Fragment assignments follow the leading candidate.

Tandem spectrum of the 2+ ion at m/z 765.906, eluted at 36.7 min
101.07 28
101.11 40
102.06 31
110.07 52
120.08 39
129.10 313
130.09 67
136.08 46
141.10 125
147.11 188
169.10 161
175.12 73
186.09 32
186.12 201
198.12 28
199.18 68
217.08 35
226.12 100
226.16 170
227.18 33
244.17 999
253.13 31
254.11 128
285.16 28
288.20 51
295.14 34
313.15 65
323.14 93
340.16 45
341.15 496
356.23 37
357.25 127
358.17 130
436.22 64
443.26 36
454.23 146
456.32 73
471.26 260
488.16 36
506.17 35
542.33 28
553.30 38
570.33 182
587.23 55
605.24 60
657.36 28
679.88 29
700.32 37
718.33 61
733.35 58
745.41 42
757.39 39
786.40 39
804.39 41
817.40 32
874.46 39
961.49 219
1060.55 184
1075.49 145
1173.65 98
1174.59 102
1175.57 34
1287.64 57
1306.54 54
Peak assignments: 147.11 = y1 +K | 244.17 = y2 +P | 357.25 = y3 +L | 456.32 = y4 +V | 745.41 = y7 +SSD | 874.46 = y8 +E | 961.49 = y9 +S | 1060.55 = y10 +V | 1173.65 = y11 +L | 679.88 = y13^2+ +GK | 358.17 = b3 +[+57.0215]-DGK | 471.26 = b4 +L | 570.33 = b5 +V | 657.36 = b6 +S | 786.40 = b7 +E | 1075.49 = b10 +SSD | 1287.64 = b12 +VL | 129.10 = y1-H2O | 130.09 = y1-NH3 | 226.16 = y2-H2O | 340.16 = b3-H2O | 341.15 = b3-NH3 | 454.23 = b4-NH3 | 553.30 = b5-NH3 | 443.26 = a4 | 542.33 = a5 | 757.39 = prec-NH3^2+ | 186.12 = int(GK) | 217.08 = int(SE) | 101.11 = immonium K | 102.06 = immonium E
ID: [+57.0215]-DGKLVSESSDVLPK, 35%; DGK[+57.0215]LVSESSDVLPK, 25%; D[+57.0215]GKLVSESSDVLPK, 15%; other, 25%

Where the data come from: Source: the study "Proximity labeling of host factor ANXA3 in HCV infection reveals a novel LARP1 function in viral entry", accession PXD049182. Conditions of this sample: organism: Homo sapiens; hepatitis C virus; strain: Huh7.5; material: cell lysate streptavidin pull-down; extract: biotinylated proteins, streptavidin enrichment, in-gel trypsin digest. Protease used: trypsin. The fragmentation method was HCD, and the measurements were made on Q Exactive.